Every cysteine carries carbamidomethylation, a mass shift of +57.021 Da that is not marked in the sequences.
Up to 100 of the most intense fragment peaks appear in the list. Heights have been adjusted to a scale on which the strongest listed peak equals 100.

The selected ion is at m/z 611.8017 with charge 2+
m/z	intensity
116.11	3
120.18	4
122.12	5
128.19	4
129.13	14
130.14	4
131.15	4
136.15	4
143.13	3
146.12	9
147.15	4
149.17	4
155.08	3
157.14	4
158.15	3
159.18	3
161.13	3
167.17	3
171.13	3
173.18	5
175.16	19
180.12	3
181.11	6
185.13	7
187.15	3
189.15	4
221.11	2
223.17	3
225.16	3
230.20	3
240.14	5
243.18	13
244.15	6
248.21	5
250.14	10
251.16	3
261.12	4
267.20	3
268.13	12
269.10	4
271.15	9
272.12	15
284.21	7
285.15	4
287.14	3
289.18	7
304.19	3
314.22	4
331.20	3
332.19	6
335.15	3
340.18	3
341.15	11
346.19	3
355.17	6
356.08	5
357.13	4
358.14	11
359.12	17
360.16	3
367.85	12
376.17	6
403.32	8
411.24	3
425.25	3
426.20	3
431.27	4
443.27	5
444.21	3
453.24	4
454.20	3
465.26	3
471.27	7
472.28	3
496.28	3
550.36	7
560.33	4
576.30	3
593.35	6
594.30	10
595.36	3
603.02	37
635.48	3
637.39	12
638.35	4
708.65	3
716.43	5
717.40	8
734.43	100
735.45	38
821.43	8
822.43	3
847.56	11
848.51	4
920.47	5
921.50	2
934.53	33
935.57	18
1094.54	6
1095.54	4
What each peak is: imm(F) at 120.18; y1-H2O at 157.14; y1 at 175.16; a2 at 261.12; b2-H2O at 271.15; b2-NH3 at 272.12; y2-NH3 at 287.14; b2 at 289.18; y2 at 304.19; b3-H2O at 358.14; b3-NH3 at 359.12; b3-NH3 13C at 360.16; y6^2 at 367.85; b3 at 376.17; y3 at 403.32; b4-H2O at 471.27; y4 at 550.36; precursor-H2O^2 at 603.02; y5 at 637.39; y5 13C at 638.35; y6-H2O at 716.43; y6-NH3 at 717.40; y6 at 734.43; y6 13C at 735.45; y7 at 847.56; y7 13C at 848.51; y8 at 934.53; y8 13C at 935.57; y9 at 1094.54; y9 13C at 1095.54
Plausible peptides:
#1 QCSLPSFVER - 99%
Chemical formula: C52H83N15O17S
Theoretical neutral mass: 1221.5812 Da
Mass error: +6.2 ppm
Cleavages seen: 9 of 9
Organism: Trypanosoma brucei
Neutral mass: 1221.589 Da

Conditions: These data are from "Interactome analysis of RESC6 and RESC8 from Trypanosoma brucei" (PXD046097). This sample is of Trypanosoma brucei origin. Digestion protease: trypsin. The spectra come from Orbitrap Fusion Lumos, and fragmentation was by HCD. Fragment masses are of low resolution, good to about 0.5 m/z.